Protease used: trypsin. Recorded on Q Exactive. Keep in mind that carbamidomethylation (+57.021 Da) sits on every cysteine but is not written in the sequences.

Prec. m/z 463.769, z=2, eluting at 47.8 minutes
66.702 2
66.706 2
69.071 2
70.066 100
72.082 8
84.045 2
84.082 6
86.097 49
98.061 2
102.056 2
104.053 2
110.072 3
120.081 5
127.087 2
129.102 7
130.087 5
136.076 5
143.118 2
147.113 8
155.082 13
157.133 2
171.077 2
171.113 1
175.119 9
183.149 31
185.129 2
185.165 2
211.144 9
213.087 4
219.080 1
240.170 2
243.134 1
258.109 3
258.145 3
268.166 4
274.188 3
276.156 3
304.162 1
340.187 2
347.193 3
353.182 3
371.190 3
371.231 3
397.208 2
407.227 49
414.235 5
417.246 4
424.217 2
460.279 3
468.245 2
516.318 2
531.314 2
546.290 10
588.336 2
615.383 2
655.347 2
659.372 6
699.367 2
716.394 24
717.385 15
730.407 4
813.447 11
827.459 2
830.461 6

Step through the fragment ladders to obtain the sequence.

The precursor ion at m/z 463.769 carries charge 2+, so its neutral mass is 925.523 Da.

y series, C-terminal end first, starting from the mass of water plus a proton (19.018):
y1 175.119: +156.101 = R
y2 304.162: +129.043 = E
y3 417.246: +113.084 = L/I
y4 546.290: +129.044 = E
y5 659.372: +113.082 = L/I
y6 716.394: +57.022 = G
y7 813.447: +97.053 = P
Difference between MH+ and the last y ion: 113.08 = L/I

b ions read from the N-terminal end; the starting point is a proton (1.007):
b2 211.144: +210.137 = a gap consistent with L/I + P
b3 268.166: +57.022 = G

IPGIELER, calculated mass 925.523 Da, is the peptide that was matched. The mass differences alone cannot distinguish L from I.

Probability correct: 0.99
Ion assignments:
- 70.066: Imm-P
- 84.045: Imm-E-H2O
- 86.097: Imm-L/I
- 102.056: Imm-E
- 127.087: int(PG-CO)
- 143.118: int(GI-CO)
- 155.082: int(PG)
- 171.113: int(GI)
- 175.119: y1+
- 183.149: a2+
- 211.144: b2+
- 240.170: a3+
- 243.134: int(IE)
- 268.166: b3+
- 304.162: y2+
- 397.208: int(PGIE)
- 407.227: y7++
- 417.246: y3+
- 546.290: y4+
- 659.372: y5+
- 699.367: y6-NH3+
- 716.394: y6+
- 813.447: y7+